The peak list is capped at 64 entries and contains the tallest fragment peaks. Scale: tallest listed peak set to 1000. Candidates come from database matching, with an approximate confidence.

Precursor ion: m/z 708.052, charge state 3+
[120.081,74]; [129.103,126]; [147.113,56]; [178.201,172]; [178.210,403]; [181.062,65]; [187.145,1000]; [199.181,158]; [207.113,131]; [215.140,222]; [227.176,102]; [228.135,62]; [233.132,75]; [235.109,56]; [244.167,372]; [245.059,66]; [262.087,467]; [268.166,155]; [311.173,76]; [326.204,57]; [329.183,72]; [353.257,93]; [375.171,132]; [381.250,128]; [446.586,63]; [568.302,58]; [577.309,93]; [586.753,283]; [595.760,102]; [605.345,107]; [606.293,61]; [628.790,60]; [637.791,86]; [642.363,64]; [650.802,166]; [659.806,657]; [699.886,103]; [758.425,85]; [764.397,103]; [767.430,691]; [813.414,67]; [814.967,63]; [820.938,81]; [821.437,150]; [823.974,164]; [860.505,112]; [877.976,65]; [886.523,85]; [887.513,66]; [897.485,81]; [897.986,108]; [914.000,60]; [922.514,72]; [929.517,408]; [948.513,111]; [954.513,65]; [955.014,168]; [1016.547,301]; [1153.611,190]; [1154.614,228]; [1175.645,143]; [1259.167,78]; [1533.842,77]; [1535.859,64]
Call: TLNM(ox)LPGLIHSPLIC(cam)TTPK (confidence 0.99)
Modified residues: oxidation on M4 and carbamidomethylation on C15
Molecular formula: C94H160N24O27S2
Backbone bonds with an ion: 10 of 18
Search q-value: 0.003
Precursor neutral mass: 2121.134 Da
Cleavage: one end was not made by the enzyme
Residues whose order the peaks leave open: T1-L2, P6-I9, P12-I14, C15-T17
Identified fragments:
a2	187.145
y14++	767.430
int NM(ox)	262.087
y8	929.517
y2	244.167
y9	1016.547
y10 13C	1154.614
b2	215.140
y10	1153.611
y15++	823.974
int LI-CO	199.181
int LPG	268.166
int LNM(ox)	375.171
int LPGL	381.250
y1-H2O	129.103
y16++ 13C	897.986
int PGLIHS	605.345
int LI	227.176
y10++	577.309
y14-H2O++	758.425
y16++	897.485
y14	1533.842
b3-H2O	311.173
y17-CH4SO++	922.514
b3	329.183
y17++	954.513
y15-H2O++	814.967
int LN	228.135
y5	606.293
y10-H2O++	568.302
y1	147.113

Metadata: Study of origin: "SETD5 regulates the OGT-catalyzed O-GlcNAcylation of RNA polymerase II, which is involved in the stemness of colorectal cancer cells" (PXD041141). Organism of origin: Homo sapiens. Anti-FLAG immunoprecipitation of SETD5, SDS-PAGE band excision, in-gel tryptic digestion; nanoLC C18 on an Orbitrap Fusion Lumos with HCD and oxonium-ion-triggered EThcD, data-dependent acquisition. The sample: material: cells; genotype: overexpression of Flag-tagged SETD5 and OGT; treatment: Thiamet-G (OGA inhibitor); extract: anti-FLAG immunoprecipitation, SETD5 gel band in-gel tryptic digest. The proteins had been digested by trypsin. The mass spectrometer used was Orbitrap Fusion Lumos, with HCD as the fragmentation method.